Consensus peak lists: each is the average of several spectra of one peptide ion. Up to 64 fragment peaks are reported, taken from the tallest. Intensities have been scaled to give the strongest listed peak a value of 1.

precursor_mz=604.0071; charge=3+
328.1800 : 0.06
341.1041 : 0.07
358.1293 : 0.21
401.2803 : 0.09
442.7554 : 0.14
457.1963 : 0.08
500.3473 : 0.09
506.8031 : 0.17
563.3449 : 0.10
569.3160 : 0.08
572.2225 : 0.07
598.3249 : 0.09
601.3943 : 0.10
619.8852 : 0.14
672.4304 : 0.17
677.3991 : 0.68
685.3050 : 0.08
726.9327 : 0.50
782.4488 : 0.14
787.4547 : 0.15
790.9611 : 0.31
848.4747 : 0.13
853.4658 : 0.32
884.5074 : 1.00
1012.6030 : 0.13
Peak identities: 401.2803 y(3) +ILR, 500.3473 y(4) +V, 601.3943 y(5) +T, 672.4304 y(6) +A, 787.4547 y(7) +D, 884.5074 y(8) +P, 442.7554 y(8)++, 1012.6030 y(9) +K, 506.8031 y(9)++, 563.3449 y(10)++ +L, 619.8852 y(11)++ +L, 677.3991 y(12)++ +D, 726.9327 y(13)++ +V, 790.9611 y(14)++ +Q, 848.4747 y(15)++ +D, 358.1293 b(3) +NDQ, 457.1963 b(4) +V, 572.2225 b(5) +D, 685.3050 b(6) +L, 782.4488 y(14)-NH3++, 341.1041 b(3)-NH3, 598.3249 parent-NH3+++, 328.1800 int VDL
Interpretation: NDQVDLLKPDATVILR, probability 99%
Mods: none; Calculated monoisotopic mass: 1808.9996 Da; Cleavages seen: 13 of 15; Residues the ladder does not order: I14-R16

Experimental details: The biological source of the sample is Zea mays. Frag. method: CID.